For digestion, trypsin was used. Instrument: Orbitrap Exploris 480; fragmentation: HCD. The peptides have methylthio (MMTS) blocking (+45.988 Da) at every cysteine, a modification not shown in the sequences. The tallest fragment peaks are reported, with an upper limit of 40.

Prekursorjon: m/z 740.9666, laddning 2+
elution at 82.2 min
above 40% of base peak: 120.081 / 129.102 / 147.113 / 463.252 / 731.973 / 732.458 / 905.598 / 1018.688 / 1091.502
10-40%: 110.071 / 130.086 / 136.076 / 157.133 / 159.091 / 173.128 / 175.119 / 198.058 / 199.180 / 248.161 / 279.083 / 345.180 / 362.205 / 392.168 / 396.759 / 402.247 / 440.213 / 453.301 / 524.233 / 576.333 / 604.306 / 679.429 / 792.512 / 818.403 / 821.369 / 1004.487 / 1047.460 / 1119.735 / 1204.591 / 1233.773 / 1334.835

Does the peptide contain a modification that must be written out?
None to report.

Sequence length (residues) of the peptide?
Residue count: 13.

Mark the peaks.
147.113 is y1 +K | 248.161 is y2 +T | 362.205 is y3 +N | 463.252 is y4 +T | 576.333 is y5 +L | 679.429 is b6 | 792.512 is b7 +I | 396.759 is b7(2+) | 905.598 is b8 +L | 453.301 is b8(2+) | 1018.688 is b9 +L | 1119.735 is b10 +T | 1233.773 is b11 +N | 1334.835 is b12 +T | 129.102 is y1-18 | 130.086 is y1-17 | 345.180 is y3-17 | 731.973 is prec-18(2+) | 732.458 is prec-17(2+)

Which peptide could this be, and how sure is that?
RLPALQILLTNTK
Est. probability: 0.99